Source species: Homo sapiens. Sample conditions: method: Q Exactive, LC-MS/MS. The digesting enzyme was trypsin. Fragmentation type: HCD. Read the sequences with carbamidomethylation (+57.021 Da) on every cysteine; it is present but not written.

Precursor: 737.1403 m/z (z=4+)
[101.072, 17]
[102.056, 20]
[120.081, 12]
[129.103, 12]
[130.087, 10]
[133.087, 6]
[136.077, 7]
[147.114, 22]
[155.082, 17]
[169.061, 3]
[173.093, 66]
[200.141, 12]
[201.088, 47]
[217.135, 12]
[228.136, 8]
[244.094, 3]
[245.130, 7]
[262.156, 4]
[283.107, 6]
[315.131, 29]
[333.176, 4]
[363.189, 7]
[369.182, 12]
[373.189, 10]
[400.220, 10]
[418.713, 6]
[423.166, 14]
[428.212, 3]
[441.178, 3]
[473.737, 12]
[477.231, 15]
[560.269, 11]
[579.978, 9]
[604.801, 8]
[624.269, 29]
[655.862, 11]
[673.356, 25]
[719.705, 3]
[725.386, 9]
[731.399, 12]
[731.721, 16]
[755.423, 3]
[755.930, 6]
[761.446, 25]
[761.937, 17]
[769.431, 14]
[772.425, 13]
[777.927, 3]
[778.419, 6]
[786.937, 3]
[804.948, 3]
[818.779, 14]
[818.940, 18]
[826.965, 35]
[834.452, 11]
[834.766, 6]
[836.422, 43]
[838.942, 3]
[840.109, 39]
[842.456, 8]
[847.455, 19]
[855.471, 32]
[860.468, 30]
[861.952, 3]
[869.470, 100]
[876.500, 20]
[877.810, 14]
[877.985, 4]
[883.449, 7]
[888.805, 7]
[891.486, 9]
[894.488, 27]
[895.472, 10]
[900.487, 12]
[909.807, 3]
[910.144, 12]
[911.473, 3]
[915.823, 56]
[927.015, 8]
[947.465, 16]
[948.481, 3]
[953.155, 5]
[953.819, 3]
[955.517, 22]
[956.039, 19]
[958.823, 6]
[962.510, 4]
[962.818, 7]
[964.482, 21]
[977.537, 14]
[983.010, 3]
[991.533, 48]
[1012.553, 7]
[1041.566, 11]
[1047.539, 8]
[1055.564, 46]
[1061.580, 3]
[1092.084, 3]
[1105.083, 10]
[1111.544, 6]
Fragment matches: 147.114 (y_1); 363.189 (y_3); 477.231 (y_4); 624.269 (y_5); 369.182 (y_6(2+)); 836.422 (y_7); 418.713 (y_7(2+)); 964.482 (y_8); 1111.544 (y_9); 604.801 (y_10(2+)); 840.109 (y_22(3+)); 877.810 (y_23(3+)); 915.823 (y_24(3+)); 958.823 (y_25(3+)); 201.088 (b_2); 315.131 (b_3); 428.212 (b_4); 818.940 (b_15(2+)); 869.470 (b_16(2+)); 579.978 (b_16(3+)); 991.533 (b_18(2+)); 1055.564 (b_19(2+)); 1105.083 (b_20(2+)); 129.103 (y_1-H2O); 130.087 (y_1-NH3); 560.269 (y_5-CH4SO); 673.356 (y_6-CH4SO); 772.425 (y_7-CH4SO); 900.487 (y_8-CH4SO); 947.465 (y_8-NH3); 473.737 (y_8-H2O(2+)); 860.468 (b_16-H2O(2+)); 983.010 (b_18-NH3(2+)); 173.093 (a_2); 400.220 (a_4); 200.141 (internal NL-CO); 217.135 (internal PF-CO); 228.136 (internal NL); 244.094 (internal EN); 245.130 (internal PF); 373.189 (internal PFQ); 101.072 (Q immonium); 102.056 (E immonium); 120.081 (F immonium)
Best candidate: AENLGEVLRGDRIVNTPFQVLM(ox)NSEK [very high]
PTMs: oxidation on M22 | Formula: C126H209N37O42S | Precursor error: +8.3 ppm | Bond coverage: 14 of 25 | Measured neutral mass: 2944.532 Da | Order not shown by the fragments: G5-N15, S24-E25